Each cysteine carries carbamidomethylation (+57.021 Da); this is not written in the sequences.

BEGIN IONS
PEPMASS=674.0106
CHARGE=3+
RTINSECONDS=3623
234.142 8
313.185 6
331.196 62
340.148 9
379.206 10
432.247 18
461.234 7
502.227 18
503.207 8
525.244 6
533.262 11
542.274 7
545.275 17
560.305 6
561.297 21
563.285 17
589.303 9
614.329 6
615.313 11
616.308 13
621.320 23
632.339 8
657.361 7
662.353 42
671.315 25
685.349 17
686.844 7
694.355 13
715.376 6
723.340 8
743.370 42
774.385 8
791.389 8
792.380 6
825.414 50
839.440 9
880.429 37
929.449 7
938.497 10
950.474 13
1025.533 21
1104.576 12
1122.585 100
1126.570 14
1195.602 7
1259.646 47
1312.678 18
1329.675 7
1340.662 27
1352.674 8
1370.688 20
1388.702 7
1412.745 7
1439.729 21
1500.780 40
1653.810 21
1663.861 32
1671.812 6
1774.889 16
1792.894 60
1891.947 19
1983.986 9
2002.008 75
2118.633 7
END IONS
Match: QVEYLQHPSLYVMTPSK (0.99)
Modifications: none
Error: -1.8 ppm
Matched intensity: 76%
Cleavages seen: 15 of 16
Order taken from the database: S16-K17
Explained peaks: [(1122.59, "y(10)"), (331.20, "y(3)"), (1792.89, "y(15)"), (825.41, "y(7)"), (1259.65, "y(11)"), (662.35, "y(6)"), (743.37, "b(6)-H2O"), (1500.78, "y(13)"), (880.43, "b(7)-H2O"), (1663.86, "y(14)"), (1340.66, "b(11)-H2O"), (671.32, "b(11)-NH3(2+)"), (621.32, "y(11)-H2O(2+)"), (1025.53, "y(9)"), (1439.73, "b(12)-H2O"), (1370.69, "y(12)-NH3"), (1891.95, "y(16)"), (432.25, "y(4)"), (502.23, "b(4)-H2O"), (545.28, "y(5)-H2O"), (563.29, "y(5)"), (685.35, "y(12)-H2O(2+)"), (1774.89, "y(15)-H2O"), (616.31, "b(5)-NH3"), (694.36, "y(12)(2+)"), (1104.58, "y(10)-H2O"), (615.31, "b(5)-H2O"), (533.26, "b(9)-NH3(2+)"), (379.21, "internal LQH"), (938.50, "y(8)"), (340.15, "b(3)-NH3"), (589.30, "b(10)-H2O(2+)"), (503.21, "b(4)-NH3"), (234.14, "y(2)"), (542.27, "internal YLQH"), (461.23, "y(8)-NH3(2+)"), (1195.60, "b(10)"), (1671.81, "b(14)-H2O"), (560.31, "internal PSLYV"), (313.19, "y(3)-H2O")]

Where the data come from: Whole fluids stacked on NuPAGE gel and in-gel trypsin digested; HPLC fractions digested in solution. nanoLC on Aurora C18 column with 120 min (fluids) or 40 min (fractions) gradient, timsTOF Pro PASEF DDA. The digesting enzyme was trypsin. The mass spectrometer used for acquisition was timsTOF Pro.